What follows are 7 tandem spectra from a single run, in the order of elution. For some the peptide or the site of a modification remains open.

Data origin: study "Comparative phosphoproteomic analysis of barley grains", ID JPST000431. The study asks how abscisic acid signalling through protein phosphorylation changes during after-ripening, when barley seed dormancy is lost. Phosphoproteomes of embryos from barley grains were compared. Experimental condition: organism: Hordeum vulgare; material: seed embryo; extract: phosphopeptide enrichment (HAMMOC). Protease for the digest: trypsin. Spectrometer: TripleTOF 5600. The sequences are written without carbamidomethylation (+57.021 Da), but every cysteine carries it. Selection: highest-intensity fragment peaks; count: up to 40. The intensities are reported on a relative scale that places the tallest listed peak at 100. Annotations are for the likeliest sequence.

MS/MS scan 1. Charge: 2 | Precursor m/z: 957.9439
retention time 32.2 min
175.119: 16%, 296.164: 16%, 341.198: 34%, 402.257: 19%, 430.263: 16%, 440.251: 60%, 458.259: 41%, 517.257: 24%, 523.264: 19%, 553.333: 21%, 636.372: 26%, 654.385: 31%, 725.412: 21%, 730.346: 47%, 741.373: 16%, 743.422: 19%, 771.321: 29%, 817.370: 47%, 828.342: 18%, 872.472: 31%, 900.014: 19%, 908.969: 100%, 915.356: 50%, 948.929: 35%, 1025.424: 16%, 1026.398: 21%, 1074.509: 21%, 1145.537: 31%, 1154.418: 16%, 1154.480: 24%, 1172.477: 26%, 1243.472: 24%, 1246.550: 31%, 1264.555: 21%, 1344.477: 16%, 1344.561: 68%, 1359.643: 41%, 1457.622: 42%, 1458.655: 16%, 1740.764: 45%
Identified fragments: none made
Assignment: unidentified

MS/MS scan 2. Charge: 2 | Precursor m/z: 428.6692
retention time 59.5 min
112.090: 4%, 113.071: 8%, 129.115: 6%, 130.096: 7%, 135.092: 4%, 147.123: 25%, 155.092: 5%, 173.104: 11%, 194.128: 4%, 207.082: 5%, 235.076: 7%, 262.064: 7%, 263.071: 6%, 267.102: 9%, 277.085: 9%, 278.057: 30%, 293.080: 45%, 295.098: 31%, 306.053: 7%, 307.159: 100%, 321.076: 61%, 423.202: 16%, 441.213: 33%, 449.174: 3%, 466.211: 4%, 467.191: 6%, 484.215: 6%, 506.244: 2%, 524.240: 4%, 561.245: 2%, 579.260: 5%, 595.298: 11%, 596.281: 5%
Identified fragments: none made
Assignment: unknown

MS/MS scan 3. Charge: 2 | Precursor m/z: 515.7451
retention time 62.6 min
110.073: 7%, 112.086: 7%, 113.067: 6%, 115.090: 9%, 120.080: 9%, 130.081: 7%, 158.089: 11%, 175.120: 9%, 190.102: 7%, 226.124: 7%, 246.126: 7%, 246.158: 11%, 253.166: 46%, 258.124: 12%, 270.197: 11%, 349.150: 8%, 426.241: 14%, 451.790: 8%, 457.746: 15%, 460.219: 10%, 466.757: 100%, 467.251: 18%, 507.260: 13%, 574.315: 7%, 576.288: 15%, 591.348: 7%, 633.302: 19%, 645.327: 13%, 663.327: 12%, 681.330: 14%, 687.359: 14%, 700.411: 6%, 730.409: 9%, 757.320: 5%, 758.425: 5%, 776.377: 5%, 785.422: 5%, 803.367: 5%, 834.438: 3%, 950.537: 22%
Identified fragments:
175.12 → y1 +R
246.16 → y2 +A
507.26 → y4 +FN
270.20 → b2 +LR
576.29 → y5-H3PO4
663.33 → y6-H3PO4
253.17 → b2-NH3
426.24 → b4-H3PO4
687.36 → b6-H3PO4
466.76 → precursor-H3PO4++
112.09 → R-NH3 immonium
120.08 → F immonium
Assignment: LRSS(ph)FNAR - 60%

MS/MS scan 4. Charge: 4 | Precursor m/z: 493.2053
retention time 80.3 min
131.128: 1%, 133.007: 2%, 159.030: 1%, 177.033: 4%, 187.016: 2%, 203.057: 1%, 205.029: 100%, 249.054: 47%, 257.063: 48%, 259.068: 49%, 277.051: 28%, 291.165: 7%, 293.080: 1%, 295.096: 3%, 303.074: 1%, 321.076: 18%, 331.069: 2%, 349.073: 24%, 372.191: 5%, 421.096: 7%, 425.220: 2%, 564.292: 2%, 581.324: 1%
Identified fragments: none made
Assignment: unidentified

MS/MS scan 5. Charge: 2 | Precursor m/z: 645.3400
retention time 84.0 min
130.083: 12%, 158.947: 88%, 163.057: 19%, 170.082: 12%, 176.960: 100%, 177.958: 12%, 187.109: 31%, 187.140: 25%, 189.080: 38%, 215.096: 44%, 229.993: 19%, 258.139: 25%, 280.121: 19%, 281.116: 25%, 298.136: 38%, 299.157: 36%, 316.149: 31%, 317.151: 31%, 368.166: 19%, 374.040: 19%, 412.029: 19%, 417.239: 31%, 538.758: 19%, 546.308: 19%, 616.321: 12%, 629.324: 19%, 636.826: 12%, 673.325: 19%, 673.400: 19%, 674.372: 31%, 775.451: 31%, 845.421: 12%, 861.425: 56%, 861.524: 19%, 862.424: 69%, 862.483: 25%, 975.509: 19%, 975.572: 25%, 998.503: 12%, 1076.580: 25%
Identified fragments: none made
Assignment: no peptide assigned

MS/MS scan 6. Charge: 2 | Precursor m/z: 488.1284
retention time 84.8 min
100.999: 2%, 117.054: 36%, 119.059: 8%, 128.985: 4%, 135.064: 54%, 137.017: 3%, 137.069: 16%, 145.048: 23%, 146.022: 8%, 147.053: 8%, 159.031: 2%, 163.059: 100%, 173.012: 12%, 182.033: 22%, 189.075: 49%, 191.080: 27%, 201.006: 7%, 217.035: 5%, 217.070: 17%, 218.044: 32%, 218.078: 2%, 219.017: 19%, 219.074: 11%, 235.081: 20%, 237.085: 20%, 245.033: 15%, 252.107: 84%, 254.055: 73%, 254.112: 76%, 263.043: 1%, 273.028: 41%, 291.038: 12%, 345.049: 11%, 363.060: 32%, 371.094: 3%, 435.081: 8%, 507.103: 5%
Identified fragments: none made
Assignment: no reliable match

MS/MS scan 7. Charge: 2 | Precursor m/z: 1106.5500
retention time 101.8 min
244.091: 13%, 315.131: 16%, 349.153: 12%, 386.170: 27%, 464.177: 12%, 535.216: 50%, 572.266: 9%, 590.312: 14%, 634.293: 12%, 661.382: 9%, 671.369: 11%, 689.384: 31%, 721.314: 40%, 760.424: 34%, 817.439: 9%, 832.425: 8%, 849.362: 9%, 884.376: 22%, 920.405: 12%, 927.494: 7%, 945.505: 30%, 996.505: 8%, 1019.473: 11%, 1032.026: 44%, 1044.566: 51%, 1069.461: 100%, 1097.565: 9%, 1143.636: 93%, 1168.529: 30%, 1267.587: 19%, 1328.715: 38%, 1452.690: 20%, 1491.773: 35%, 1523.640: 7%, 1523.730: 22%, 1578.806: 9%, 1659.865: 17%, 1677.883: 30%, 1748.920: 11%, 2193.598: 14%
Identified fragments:
760.42 → y7
1452.69 → b13
996.51 → y18-H2O++
1097.57 → precursor-H2O++
Assignment: SDLNHLRSVADEDGRSLAEK - 25%